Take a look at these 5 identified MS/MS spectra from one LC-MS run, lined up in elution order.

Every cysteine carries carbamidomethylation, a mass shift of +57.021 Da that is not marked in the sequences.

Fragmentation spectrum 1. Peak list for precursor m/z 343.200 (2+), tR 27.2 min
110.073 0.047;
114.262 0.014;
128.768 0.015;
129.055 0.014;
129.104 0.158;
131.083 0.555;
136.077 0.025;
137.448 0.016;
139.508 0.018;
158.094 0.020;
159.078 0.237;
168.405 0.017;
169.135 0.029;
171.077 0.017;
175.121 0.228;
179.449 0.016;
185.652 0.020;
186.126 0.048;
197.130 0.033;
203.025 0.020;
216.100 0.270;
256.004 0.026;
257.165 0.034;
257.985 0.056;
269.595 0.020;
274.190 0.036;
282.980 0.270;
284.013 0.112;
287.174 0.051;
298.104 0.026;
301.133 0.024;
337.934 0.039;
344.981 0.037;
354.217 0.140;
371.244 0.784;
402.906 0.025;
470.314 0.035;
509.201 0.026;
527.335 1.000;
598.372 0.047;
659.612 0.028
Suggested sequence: SAGVPVR [90%]
Labelled peaks:
110.073 0.047 = ?;
114.262 0.014 = ?;
128.768 0.015 = ?;
129.055 0.014 = ?;
129.104 0.158 = ?;
131.083 0.555 = a2;
136.077 0.025 = ?;
137.448 0.016 = ?;
139.508 0.018 = ?;
158.094 0.020 = y1-NH3;
159.078 0.237 = b2;
168.405 0.017 = ?;
169.135 0.029 = internal-VP-CO;
171.077 0.017 = ?;
175.121 0.228 = y1;
179.449 0.016 = ?;
185.652 0.020 = ?;
186.126 0.048 = ?;
197.130 0.033 = internal-VP;
203.025 0.020 = ?;
216.100 0.270 = b3;
256.004 0.026 = ?;
257.165 0.034 = y2-NH3;
257.985 0.056 = ?;
269.595 0.020 = ?;
274.190 0.036 = y2;
282.980 0.270 = ?;
284.013 0.112 = ?;
287.174 0.051 = ?;
298.104 0.026 = ?;
301.133 0.024 = ?;
337.934 0.039 = ?;
344.981 0.037 = ?;
354.217 0.140 = y3-NH3;
371.244 0.784 = y3;
402.906 0.025 = ?;
470.314 0.035 = y4;
509.201 0.026 = ?;
527.335 1.000 = y5;
598.372 0.047 = y6;
659.612 0.028 = ?

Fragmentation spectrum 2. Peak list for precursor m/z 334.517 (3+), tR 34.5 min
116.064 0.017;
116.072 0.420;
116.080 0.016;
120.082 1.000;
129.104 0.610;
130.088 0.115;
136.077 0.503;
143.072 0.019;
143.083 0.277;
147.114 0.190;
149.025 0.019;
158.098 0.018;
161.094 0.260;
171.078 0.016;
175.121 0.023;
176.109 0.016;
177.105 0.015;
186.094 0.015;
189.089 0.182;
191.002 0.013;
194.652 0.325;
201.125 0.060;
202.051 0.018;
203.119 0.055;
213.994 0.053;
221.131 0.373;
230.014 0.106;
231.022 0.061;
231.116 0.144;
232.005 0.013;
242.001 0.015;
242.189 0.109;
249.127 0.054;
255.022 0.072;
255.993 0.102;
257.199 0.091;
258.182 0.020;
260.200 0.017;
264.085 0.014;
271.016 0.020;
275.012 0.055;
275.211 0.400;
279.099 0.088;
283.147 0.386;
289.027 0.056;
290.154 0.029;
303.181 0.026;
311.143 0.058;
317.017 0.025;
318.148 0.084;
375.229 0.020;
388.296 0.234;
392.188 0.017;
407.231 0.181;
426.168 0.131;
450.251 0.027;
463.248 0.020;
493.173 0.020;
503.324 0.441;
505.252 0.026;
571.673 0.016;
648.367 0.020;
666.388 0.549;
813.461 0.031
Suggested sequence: STFYDIKK [99%]
Labelled peaks:
116.064 0.017 = ?;
116.072 0.420 = ?;
116.080 0.016 = ?;
120.082 1.000 = imm. F;
129.104 0.610 = y1-H2O;
130.088 0.115 = y1-NH3;
136.077 0.503 = imm. Y;
143.072 0.019 = ?;
143.083 0.277 = ?;
147.114 0.190 = y1;
149.025 0.019 = ?;
158.098 0.018 = ?;
161.094 0.260 = a2;
171.078 0.016 = b2-H2O;
175.121 0.023 = ?;
176.109 0.016 = ?;
177.105 0.015 = ?;
186.094 0.015 = ?;
189.089 0.182 = b2;
191.002 0.013 = ?;
194.652 0.325 = y3++;
201.125 0.060 = ?;
202.051 0.018 = ?;
203.119 0.055 = ?;
213.994 0.053 = ?;
221.131 0.373 = internal-TF-CO;
230.014 0.106 = ?;
231.022 0.061 = ?;
231.116 0.144 = internal-TF-H2O;
232.005 0.013 = ?;
242.001 0.015 = ?;
242.189 0.109 = internal-IK;
249.127 0.054 = internal-TF;
255.022 0.072 = ?;
255.993 0.102 = ?;
257.199 0.091 = y2-H2O;
258.182 0.020 = y2-NH3;
260.200 0.017 = ?;
264.085 0.014 = ?;
271.016 0.020 = ?;
275.012 0.055 = ?;
275.211 0.400 = y2;
279.099 0.088 = internal-YD;
283.147 0.386 = internal-FY-CO;
289.027 0.056 = ?;
290.154 0.029 = ?;
303.181 0.026 = ?;
311.143 0.058 = internal-FY;
317.017 0.025 = ?;
318.148 0.084 = b3-H2O;
375.229 0.020 = ?;
388.296 0.234 = y3;
392.188 0.017 = internal-YDI;
407.231 0.181 = y6++;
426.168 0.131 = internal-FYD;
450.251 0.027 = ?;
463.248 0.020 = ?;
493.173 0.020 = ?;
503.324 0.441 = y4;
505.252 0.026 = ?;
571.673 0.016 = ?;
648.367 0.020 = ?;
666.388 0.549 = y5;
813.461 0.031 = y6

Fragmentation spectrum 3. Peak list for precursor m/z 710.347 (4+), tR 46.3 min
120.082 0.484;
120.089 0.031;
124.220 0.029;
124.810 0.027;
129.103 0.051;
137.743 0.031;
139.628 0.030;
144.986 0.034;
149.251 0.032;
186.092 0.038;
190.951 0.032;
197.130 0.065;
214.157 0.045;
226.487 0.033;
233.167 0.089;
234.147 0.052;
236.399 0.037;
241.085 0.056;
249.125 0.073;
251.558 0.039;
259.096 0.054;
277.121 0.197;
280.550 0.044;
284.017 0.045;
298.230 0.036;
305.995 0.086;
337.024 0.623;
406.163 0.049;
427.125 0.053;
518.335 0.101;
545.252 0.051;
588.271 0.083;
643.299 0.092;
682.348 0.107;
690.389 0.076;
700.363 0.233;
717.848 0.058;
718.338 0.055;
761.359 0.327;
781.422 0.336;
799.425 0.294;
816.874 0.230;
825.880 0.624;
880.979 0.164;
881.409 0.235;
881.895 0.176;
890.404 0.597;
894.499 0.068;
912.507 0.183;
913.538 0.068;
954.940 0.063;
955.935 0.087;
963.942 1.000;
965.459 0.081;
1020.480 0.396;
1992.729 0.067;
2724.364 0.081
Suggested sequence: QLEESLVIFEESDDEQEKGDKGVSK [90%]
Labelled peaks:
120.082 0.484 = imm. F;
120.089 0.031 = ?;
124.220 0.029 = ?;
124.810 0.027 = ?;
129.103 0.051 = y1-H2O;
137.743 0.031 = ?;
139.628 0.030 = ?;
144.986 0.034 = ?;
149.251 0.032 = ?;
186.092 0.038 = ?;
190.951 0.032 = ?;
197.130 0.065 = ?;
214.157 0.045 = a2;
226.487 0.033 = ?;
233.167 0.089 = ?;
234.147 0.052 = y2;
236.399 0.037 = ?;
241.085 0.056 = internal-EE-H2O;
249.125 0.073 = internal-FE-CO;
251.558 0.039 = ?;
259.096 0.054 = internal-EE;
277.121 0.197 = internal-FE;
280.550 0.044 = ?;
284.017 0.045 = ?;
298.230 0.036 = ?;
305.995 0.086 = ?;
337.024 0.623 = ?;
406.163 0.049 = internal-FEE;
427.125 0.053 = ?;
518.335 0.101 = y5;
545.252 0.051 = ?;
588.271 0.083 = ?;
643.299 0.092 = ?;
682.348 0.107 = b6-H2O;
690.389 0.076 = y7;
700.363 0.233 = b6;
717.848 0.058 = y13++;
718.338 0.055 = ?;
761.359 0.327 = y14++;
781.422 0.336 = b7-H2O;
799.425 0.294 = b7;
816.874 0.230 = y15-H2O++;
825.880 0.624 = y15++;
880.979 0.164 = ?;
881.409 0.235 = y16-H2O++;
881.895 0.176 = y16-NH3++;
890.404 0.597 = y16++;
894.499 0.068 = b8-H2O;
912.507 0.183 = b8;
913.538 0.068 = ?;
954.940 0.063 = y17-H2O++;
955.935 0.087 = ?;
963.942 1.000 = y17++;
965.459 0.081 = ?;
1020.480 0.396 = y18++;
1992.729 0.067 = ?;
2724.364 0.081 = ?

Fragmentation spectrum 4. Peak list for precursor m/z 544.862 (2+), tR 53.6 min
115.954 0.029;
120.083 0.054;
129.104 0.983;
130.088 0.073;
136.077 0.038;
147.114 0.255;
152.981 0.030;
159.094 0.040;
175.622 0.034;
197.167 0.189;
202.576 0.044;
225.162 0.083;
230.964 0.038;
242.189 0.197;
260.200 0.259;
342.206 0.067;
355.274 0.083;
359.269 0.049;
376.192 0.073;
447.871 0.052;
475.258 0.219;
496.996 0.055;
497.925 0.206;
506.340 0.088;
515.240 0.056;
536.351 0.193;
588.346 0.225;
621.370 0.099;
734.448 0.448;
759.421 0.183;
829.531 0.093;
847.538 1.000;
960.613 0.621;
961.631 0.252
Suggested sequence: KLILDFVLK [99%]
Labelled peaks:
115.954 0.029 = ?;
120.083 0.054 = imm. F;
129.104 0.983 = y1-H2O;
130.088 0.073 = y1-NH3;
136.077 0.038 = ?;
147.114 0.255 = y1;
152.981 0.030 = ?;
159.094 0.040 = ?;
175.622 0.034 = ?;
197.167 0.189 = ?;
202.576 0.044 = ?;
225.162 0.083 = b2-NH3;
230.964 0.038 = ?;
242.189 0.197 = b2;
260.200 0.259 = y2;
342.206 0.067 = internal-ILD;
355.274 0.083 = b3;
359.269 0.049 = y3;
376.192 0.073 = internal-LDF;
447.871 0.052 = ?;
475.258 0.219 = internal-LDFV;
496.996 0.055 = ?;
497.925 0.206 = ?;
506.340 0.088 = y4;
515.240 0.056 = ?;
536.351 0.193 = precursor-NH3++;
588.346 0.225 = ?;
621.370 0.099 = y5;
734.448 0.448 = y6;
759.421 0.183 = ?;
829.531 0.093 = b7;
847.538 1.000 = y7;
960.613 0.621 = ?;
961.631 0.252 = ?

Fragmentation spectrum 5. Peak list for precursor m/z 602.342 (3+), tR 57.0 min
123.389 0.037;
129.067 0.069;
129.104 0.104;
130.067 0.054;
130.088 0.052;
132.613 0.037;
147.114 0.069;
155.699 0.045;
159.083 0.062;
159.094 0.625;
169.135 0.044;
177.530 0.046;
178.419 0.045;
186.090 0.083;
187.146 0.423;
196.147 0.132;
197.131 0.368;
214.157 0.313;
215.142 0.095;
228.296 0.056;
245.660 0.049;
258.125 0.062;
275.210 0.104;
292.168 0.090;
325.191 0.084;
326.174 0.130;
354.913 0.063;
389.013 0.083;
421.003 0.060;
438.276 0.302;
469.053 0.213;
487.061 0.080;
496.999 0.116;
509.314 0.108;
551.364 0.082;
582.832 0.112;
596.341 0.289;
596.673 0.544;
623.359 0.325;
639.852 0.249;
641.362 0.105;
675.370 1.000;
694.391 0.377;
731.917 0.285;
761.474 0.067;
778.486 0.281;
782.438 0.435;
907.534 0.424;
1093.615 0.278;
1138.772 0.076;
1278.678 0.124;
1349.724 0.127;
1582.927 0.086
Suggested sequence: QITIANAWENLLYKK [99%]
Labelled peaks:
123.389 0.037 = ?;
129.067 0.069 = ?;
129.104 0.104 = y1-H2O;
130.067 0.054 = ?;
130.088 0.052 = y1-NH3;
132.613 0.037 = ?;
147.114 0.069 = y1;
155.699 0.045 = ?;
159.083 0.062 = ?;
159.094 0.625 = imm. W;
169.135 0.044 = ?;
177.530 0.046 = ?;
178.419 0.045 = ?;
186.090 0.083 = internal-AN;
187.146 0.423 = internal-IT-CO;
196.147 0.132 = ?;
197.131 0.368 = internal-IT-H2O;
214.157 0.313 = a2;
215.142 0.095 = internal-IT;
228.296 0.056 = ?;
245.660 0.049 = ?;
258.125 0.062 = internal-AW;
275.210 0.104 = y2;
292.168 0.090 = internal-YK;
325.191 0.084 = b3-H2O;
326.174 0.130 = b3-NH3;
354.913 0.063 = ?;
389.013 0.083 = ?;
421.003 0.060 = ?;
438.276 0.302 = y3;
469.053 0.213 = ?;
487.061 0.080 = ?;
496.999 0.116 = ?;
509.314 0.108 = b5-H2O;
551.364 0.082 = y4;
582.832 0.112 = y9++;
596.341 0.289 = precursor-H2O+++;
596.673 0.544 = precursor-NH3+++;
623.359 0.325 = b6-H2O;
639.852 0.249 = y10++;
641.362 0.105 = b6;
675.370 1.000 = y11++;
694.391 0.377 = b7-H2O;
731.917 0.285 = y12++;
761.474 0.067 = y6-NH3;
778.486 0.281 = y6;
782.438 0.435 = y13++;
907.534 0.424 = y7;
1093.615 0.278 = y8;
1138.772 0.076 = ?;
1278.678 0.124 = y10;
1349.724 0.127 = y11;
1582.927 0.086 = ?

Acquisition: Sample species: Homo sapiens. Cleaved with trypsin. How were the ions fragmented? By HCD.